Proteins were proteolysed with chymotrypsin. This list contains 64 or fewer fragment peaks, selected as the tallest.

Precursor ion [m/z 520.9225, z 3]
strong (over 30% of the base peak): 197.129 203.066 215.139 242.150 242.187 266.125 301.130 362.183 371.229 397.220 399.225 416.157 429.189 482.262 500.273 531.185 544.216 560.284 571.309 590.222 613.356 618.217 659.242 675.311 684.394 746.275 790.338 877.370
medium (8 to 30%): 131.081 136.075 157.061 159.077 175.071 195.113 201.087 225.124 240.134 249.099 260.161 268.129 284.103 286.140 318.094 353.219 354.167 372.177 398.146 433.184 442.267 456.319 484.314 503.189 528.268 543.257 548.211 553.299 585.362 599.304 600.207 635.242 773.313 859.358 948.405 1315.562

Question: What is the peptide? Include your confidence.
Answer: LKELEASDDYHQL [99%]

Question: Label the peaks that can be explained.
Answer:
y3 397.22
y5 675.31
y6 790.34
y4 560.28
b3 371.23
int. DYH 416.16
y7 877.37
int. DDYH 531.19
b5 613.36
y2-H2O 242.15
b2 242.19
int. KELE 500.27
b6 684.39
int. DYHQ 544.22
int. YHQ 429.19
y2 260.16
y4-NH3 543.26
b3-H2O 353.22
int. ELE 372.18
y6-NH3 773.31
Y immonium 136.08
a4 456.32
b4 484.31
int. ELE-H2O 354.17
y7-H2O 859.36
y8 948.41
int. SDD 318.09
a5 585.36

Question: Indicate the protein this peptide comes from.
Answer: Cytochrome b-c1 complex subunit 1, mitochondrial (ucr-1, P98080), residues 159 to 171.

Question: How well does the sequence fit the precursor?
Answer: The theoretical value, m/z 520.9229, yields a relative error of -0.7 ppm.

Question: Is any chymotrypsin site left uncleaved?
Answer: Yes: after L1, L4 and Y10 (3 in all).